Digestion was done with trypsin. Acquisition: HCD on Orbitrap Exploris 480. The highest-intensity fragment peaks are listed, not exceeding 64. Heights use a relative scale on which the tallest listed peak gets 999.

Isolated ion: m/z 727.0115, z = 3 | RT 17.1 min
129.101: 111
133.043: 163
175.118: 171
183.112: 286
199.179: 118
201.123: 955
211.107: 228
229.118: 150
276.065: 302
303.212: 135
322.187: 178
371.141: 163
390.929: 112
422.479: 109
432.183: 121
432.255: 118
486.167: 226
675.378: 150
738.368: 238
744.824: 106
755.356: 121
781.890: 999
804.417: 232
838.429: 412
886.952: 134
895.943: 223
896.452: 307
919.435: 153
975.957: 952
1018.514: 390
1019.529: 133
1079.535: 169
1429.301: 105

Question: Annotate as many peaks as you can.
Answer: {"y1": 175.118, "a2": 201.123, "b2-H2O": 211.107, "b2": 229.118, "int(GCD)": 276.065, "y2": 303.212, "b4-H2O": 371.141, "y3": 432.255, "b5-H2O": 486.167, "y5": 675.378, "y12++": 738.368, "y13++": 781.890, "y6": 804.417, "y14++": 838.429, "y15++": 895.943, "y15++ 13C": 896.452, "y7": 919.435, "y17++": 975.957, "y8": 1018.514}

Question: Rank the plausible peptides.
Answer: EVGCDLSENTIVDEKDEKR [0.99]